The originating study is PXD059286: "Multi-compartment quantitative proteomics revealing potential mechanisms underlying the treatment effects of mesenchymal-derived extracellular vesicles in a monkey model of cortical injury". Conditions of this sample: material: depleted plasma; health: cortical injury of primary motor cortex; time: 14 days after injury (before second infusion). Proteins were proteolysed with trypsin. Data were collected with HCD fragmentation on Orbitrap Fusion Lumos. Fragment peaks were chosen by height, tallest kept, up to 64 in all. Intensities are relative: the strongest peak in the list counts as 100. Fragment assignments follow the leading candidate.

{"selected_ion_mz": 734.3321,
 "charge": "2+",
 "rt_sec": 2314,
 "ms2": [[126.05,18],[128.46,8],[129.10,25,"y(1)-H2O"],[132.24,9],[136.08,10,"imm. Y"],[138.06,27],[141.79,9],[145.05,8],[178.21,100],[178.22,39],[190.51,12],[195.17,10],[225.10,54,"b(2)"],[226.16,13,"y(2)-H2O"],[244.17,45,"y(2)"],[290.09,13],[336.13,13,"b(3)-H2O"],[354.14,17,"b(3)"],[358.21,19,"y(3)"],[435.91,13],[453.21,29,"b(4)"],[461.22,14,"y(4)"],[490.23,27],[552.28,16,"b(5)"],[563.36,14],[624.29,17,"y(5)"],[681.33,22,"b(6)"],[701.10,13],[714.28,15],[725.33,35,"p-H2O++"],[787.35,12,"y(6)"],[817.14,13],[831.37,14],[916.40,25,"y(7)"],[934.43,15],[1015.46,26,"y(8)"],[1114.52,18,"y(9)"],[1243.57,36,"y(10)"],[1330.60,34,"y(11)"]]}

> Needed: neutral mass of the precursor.
First m/z − 1.00728, then × 2: 1466.650 Da.

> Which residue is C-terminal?
Lysine (K)

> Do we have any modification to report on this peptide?
No modifications to list.

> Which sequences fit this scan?
HSEVVEYYCNPK (0.99)

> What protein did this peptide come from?
Complement factor H (CFH, H9H3P6), residues 651 to 662.

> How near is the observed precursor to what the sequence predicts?
The theoretical m/z is 734.3323, which gives an error of -0.3 ppm.